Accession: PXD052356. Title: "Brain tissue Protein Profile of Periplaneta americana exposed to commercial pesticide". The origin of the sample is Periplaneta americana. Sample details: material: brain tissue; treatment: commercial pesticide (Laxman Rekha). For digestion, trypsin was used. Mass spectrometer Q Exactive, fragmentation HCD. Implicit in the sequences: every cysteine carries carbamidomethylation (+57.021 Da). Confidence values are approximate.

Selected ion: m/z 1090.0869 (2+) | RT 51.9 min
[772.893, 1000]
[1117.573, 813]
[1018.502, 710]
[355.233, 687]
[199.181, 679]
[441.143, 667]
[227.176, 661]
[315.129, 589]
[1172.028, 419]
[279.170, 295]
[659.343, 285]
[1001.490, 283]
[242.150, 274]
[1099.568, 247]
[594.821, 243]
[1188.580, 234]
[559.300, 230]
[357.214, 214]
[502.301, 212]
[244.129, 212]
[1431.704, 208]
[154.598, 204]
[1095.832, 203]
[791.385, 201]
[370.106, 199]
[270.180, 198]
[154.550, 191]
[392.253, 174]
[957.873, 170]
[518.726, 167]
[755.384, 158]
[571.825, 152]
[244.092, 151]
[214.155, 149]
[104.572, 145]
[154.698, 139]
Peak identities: 279.170 = y2 +LF, 392.253 = y3 +I, 242.150 = b2 +QL, 355.233 = b3 +L, 502.301 = b4 +F, 791.385 = b7 +SSD, 1018.502 = b9 +QV, 1117.573 = b10 +V, 1431.704 = b13 +AEN, 659.343 = b6-NH3, 1001.490 = b9-NH3, 1099.568 = b10-H2O, 214.155 = a2, 244.129 = int. SGV, 270.180 = int. VVA, 315.129 = int. AEN, 357.214 = int. ISGV
ID: QLLFSSDQVVAENISGVILF (90%)
Molecular formula: C100H159N23O31
Monoisotopic mass: 2178.1572 Da
Precursor error: +0.9 ppm
Share of listed intensity explained: 49%
Backbone bonds with an ion: 9 of 19
Measured neutral mass: 2178.159 Da
Cleavage: one end was not made by the enzyme
Order not shown by the fragments: Q1-L2, S5-D7, Q8-V9, A11-N13, I14-V17, L19-F20